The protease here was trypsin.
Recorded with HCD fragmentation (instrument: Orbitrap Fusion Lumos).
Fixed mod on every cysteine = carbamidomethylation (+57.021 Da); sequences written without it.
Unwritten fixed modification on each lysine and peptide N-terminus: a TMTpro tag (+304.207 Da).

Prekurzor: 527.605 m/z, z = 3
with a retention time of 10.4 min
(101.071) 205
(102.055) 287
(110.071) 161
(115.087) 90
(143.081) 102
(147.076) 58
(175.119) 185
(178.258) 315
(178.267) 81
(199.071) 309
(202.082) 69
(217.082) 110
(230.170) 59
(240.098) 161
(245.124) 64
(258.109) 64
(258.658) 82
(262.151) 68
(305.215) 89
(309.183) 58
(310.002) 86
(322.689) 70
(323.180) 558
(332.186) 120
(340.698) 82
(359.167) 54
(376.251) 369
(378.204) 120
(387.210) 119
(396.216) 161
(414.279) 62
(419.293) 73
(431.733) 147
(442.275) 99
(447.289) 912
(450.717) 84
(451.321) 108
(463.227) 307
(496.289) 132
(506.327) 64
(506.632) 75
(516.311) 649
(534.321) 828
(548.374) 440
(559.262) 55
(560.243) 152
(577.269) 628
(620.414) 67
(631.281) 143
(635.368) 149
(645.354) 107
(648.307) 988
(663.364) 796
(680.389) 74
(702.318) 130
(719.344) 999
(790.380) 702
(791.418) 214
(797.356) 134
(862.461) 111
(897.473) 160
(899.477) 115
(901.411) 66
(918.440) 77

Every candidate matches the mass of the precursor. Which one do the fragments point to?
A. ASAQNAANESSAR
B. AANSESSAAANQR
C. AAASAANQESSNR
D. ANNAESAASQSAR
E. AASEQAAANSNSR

E fits best.

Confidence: very strong, 99%
Peak identities: 719.344 is y7, 648.307 is y6, 447.289 is b2, 534.321 is b3, 663.364 is b4, 790.380 is y8, 516.311 is b3-H2O, 577.269 is y5, 376.251 is b1, 199.071 is internal SE-H2O, 463.227 is y4, 102.055 is immonium E, 791.418 is b5, 101.071 is immonium Q, 175.119 is y1, 240.098 is internal EQ-H2O, 560.243 is y5-NH3, 635.368 is a4, 631.281 is y6-NH3, 702.318 is y7-NH3, 862.461 is b6, 217.082 is internal SE, 645.354 is b4-H2O, 143.081 is internal AA, 115.087 is internal AA-CO, 305.215 is whole tag, 450.717 is y9-H2O++, 918.440 is y9, 419.293 is a2, 202.082 is internal NS, 262.151 is y2, 901.411 is y9-NH3, 506.327 is a3, 245.124 is y2-NH3, 258.109 is internal EQ, 559.262 is y5-H2O, 359.167 is y3-NH3